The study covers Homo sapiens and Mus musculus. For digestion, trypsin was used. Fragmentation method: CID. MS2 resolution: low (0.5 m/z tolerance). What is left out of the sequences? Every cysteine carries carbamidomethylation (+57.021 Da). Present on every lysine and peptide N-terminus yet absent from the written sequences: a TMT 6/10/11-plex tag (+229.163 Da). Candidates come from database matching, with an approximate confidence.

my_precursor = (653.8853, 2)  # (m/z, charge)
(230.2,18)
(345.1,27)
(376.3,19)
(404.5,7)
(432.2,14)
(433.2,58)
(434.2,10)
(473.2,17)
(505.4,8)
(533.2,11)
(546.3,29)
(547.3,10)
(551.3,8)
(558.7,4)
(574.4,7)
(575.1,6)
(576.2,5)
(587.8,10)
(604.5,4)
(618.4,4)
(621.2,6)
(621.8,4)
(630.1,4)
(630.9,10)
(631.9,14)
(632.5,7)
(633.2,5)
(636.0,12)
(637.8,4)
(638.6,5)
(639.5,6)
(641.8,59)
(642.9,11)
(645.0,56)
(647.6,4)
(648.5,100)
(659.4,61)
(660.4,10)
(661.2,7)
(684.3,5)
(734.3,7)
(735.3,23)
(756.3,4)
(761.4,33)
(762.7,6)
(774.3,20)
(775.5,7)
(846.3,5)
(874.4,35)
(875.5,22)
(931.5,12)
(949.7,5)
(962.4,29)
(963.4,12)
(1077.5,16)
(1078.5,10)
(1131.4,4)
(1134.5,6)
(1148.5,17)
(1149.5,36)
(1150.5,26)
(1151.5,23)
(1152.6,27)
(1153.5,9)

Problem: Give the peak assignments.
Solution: 376.3 = y1; 433.2 = y2; 546.3 = y3; 659.4 = y4; 774.3 = y5; 962.4 = y7; 345.1 = b1; 432.2 = b2; 533.2 = b3; 648.5 = b4; 761.4 = b5; 874.4 = b6; 931.5 = b7; 756.3 = y5-H2O; 645.0 = prec-H2O++; 434.2 = y2 iso1; 547.3 = y3 iso1; 660.4 = y4 iso1; 775.5 = y5 iso1; 963.4 = y7 iso1

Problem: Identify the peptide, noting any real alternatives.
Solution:
1. DSTDLLGK (99%)

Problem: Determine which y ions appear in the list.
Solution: y1, y2, y3, y4, y5 and y7.